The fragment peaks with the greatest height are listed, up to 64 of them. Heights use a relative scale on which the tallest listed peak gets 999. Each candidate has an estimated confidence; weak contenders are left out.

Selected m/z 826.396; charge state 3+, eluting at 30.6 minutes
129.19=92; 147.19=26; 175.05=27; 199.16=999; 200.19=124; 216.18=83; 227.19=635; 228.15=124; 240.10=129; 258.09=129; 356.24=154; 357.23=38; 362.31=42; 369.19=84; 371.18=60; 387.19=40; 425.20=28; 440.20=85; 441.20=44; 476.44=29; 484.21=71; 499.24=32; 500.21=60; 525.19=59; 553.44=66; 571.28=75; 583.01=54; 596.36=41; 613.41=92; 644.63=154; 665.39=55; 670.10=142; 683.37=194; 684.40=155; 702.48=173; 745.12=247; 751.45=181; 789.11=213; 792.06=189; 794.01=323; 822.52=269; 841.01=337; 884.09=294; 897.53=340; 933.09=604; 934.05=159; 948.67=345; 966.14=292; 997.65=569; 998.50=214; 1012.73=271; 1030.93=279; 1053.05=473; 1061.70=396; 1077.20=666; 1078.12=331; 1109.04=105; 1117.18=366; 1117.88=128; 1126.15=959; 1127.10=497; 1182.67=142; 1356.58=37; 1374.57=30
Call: LLEQEALMEQQDAKS[Phospho]PSHKSK, probability 90%
Intensity explained: 67%
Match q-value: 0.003
Protein's organism: Mus musculus
Fragment assignments: 129.19 = y1-H2O; 147.19 = y1; 199.16 = a2; 216.18 = y2-H2O; 227.19 = b2; 356.24 = b3; 357.23 = b3 iso1; 362.31 = y3; 476.44 = y9-H3PO4^2; 484.21 = b4; 499.24 = y4; 525.19 = y9^2; 583.01 = y10^2; 596.36 = b5-NH3; 613.41 = b5; 683.37 = y6; 745.12 = y19-H2O^3 or b20-H3PO4^3; 751.45 = y19^3; 789.11 = y20^3; 792.06 = y14-H3PO4^2; 794.01 = prec-H3PO4^3; 841.01 = y14^2; 884.09 = y16-H3PO4^2; 897.53 = y15^2 or b16-H3PO4^2; 933.09 = y16^2; 948.67 = y17-H3PO4^2; 997.65 = y17^2; 1012.73 = y18-H3PO4^2; 1061.70 = y18^2; 1077.20 = y19-H3PO4^2; 1117.18 = b20-H3PO4^2; 1126.15 = y19^2; 1182.67 = y20^2

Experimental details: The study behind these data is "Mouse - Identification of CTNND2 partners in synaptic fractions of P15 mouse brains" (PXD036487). Source organism: Mus musculus. Experimental condition: strain: Swiss; material: brain synaptic membrane fraction; time: postnatal day 15. Digestion enzyme: trypsin. Precursors were fragmented using HCD; instrument: Orbitrap Fusion. Fragment m/z values are accurate only to about 0.5.